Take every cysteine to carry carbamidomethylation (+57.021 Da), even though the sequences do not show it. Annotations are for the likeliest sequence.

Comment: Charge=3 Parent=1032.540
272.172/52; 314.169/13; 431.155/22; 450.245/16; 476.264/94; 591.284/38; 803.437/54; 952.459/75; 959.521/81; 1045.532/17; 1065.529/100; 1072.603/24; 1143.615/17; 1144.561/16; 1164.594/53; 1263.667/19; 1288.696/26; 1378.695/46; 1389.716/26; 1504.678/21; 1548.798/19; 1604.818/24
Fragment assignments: 272.17 is y2 +PR, 476.26 is y4 +GF, 591.28 is y5 +D, 803.44 is y7 +LV, 959.52 is y9 +GV, 1072.60 is y10 +I, 1288.70 is y12 +TD, 1389.72 is y13 +T, 1604.82 is y16 +GGT, 450.25 is b5, 952.46 is b11, 1065.53 is b12 +L, 1164.59 is b13 +V, 1263.67 is b14 +V, 1378.70 is b15 +D, 1548.80 is b17 +IG, 314.17 is int. VVD
Peptide call: GAAHLSGATDALVVDIGGTTTDIGVLVDGFPR [99%]
Modified residues: none; Molecular formula: C135H219N37O46; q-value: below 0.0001; Stretches of unproven order: G1-L5, S6-A11, G18-T19, T21-D22, G24-V25, L26-V27, G29-F30, P31-R32

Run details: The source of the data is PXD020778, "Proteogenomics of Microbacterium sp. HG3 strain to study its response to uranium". Taxonomy: Microbacterium sp. Conditions of this sample: strain: HG3. Enzyme used for proteolysis: trypsin. MS instrument: Q Exactive HF.